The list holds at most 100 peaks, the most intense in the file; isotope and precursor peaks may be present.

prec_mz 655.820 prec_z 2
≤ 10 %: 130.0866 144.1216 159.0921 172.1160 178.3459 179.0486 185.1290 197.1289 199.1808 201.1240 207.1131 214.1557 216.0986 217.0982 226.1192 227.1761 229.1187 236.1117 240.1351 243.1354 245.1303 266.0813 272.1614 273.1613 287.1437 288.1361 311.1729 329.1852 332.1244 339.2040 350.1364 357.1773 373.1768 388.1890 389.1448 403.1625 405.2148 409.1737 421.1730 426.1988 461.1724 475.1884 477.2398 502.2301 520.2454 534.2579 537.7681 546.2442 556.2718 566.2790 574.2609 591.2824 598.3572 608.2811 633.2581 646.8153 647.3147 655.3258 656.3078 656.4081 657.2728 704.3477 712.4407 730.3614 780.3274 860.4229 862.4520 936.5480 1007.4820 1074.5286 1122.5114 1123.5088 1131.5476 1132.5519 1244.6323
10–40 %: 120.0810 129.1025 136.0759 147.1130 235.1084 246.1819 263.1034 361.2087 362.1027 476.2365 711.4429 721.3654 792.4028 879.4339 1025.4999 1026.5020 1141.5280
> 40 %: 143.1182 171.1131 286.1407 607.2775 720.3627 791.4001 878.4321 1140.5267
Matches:
  GLDFSALMDDVK: 99%
Elemental formula: C57H91N13O20S; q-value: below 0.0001
Fragment annotation:
mz,ion
120.0810,imm. F
129.1025,y1-H2O
130.0866,y1-NH3
143.1182,a2
144.1216,a2 iso1
147.1130,y1
171.1131,b2
172.1160,b2 iso1
185.1290,int AL
201.1240,int LD-CO
207.1131,int FS-CO
217.0982,int FS-H2O
229.1187,int LD
235.1084,int FS
236.1117,int FS iso1
245.1303,int LM
246.1819,y2
263.1034,int DF
272.1614,int SAL
286.1407,b3
287.1437,b3 iso1
332.1244,int DFS-H2O
350.1364,int DFS
361.2087,y3
362.1027,int MDD
421.1730,int DFSA
461.1724,int MDDV
475.1884,int LMDD
476.2365,y4
477.2398,y4 iso1
502.2301,b5-H2O
520.2454,b5
591.2824,b6
607.2775,y5
608.2811,y5 iso1
646.8153,prec-H2O++
647.3147,prec-H2O++ iso1
720.3627,y6
721.3654,y6 iso1
791.4001,y7
792.4028,y7 iso1
860.4229,y8-H2O
878.4321,y8
879.4339,y8 iso1
1007.4820,y9-H2O
1025.4999,y9
1026.5020,y9 iso1
1122.5114,y10-H2O
1123.5088,y10-H2O iso1
1140.5267,y10
1141.5280,y10 iso1
Probable second peptide in the scan: KLQDILPQIISQLGPDNMDNLKK (4+), giving b5 598.3572, b6 711.4429, y7 862.4520, b8 936.5480, y9 1074.5286, y10 1131.5476, y11 1244.6323

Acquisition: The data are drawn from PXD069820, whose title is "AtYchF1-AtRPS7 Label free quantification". The origin of the sample is Arabidopsis thaliana. Conditions of this sample: material: whole seedlings; time: 11 days old. Digestion enzyme: trypsin. Spectra from Orbitrap Fusion Lumos, fragmentation method HCD.